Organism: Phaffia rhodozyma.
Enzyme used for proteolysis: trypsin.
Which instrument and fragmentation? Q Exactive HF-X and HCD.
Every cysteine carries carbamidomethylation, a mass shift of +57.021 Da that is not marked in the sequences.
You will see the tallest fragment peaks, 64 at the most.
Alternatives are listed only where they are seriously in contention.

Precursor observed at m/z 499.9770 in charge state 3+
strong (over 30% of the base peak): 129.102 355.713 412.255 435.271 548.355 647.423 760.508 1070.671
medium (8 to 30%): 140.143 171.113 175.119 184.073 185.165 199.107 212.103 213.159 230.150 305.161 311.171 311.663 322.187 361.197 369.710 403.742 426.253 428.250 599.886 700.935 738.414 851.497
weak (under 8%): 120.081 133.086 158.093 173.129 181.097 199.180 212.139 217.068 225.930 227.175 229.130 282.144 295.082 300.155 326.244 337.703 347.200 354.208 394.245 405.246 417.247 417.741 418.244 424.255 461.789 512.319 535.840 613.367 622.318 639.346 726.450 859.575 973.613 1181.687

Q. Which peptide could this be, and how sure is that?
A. PTTKPNVLVLLFR (confident, 99%)

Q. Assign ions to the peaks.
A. 647.423 -> y5, 548.355 -> y4, 1070.671 -> y9, 760.508 -> y6, 435.271 -> y3, 175.119 -> y1, 171.113 -> a2, 738.414 -> b7, 361.197 -> b7-NH3++, 369.710 -> b7++, 185.165 -> VL-CO internal, 426.253 -> b8++, 311.171 -> b6-H2O++, 322.187 -> y2, 305.161 -> y2-NH3, 700.935 -> y12++, 199.107 -> b2, 230.150 -> TK internal, 851.497 -> b8, 311.663 -> b6-NH3++, 599.886 -> y10++, 213.159 -> VL internal, 212.103 -> PN internal, 428.250 -> b4, 120.081 -> imm F, 535.840 -> y9++, 859.575 -> y7, 418.244 -> y3-NH3, 639.346 -> b6, 973.613 -> y8, 282.144 -> b3-H2O, 212.139 -> TK-H2O internal, 158.093 -> y1-NH3, 199.180 -> LL-CO internal, 424.255 -> PNVL internal, 622.318 -> b6-NH3, 326.244 -> LVL internal, 227.175 -> LL internal, 417.247 -> b8-H2O++, 417.741 -> b8-NH3++, 300.155 -> b3, 181.097 -> b2-H2O

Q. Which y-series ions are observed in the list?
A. y1, y2, y3, y4, y5, y6, y7, y8, y9, y10 and y12.

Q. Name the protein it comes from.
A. Cryptochrome DASH (A0A0F7SRG4), residues 3 to 15.

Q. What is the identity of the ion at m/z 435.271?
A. m/z 435.271 is y3: the last 3 residues (LFR), charge 1+.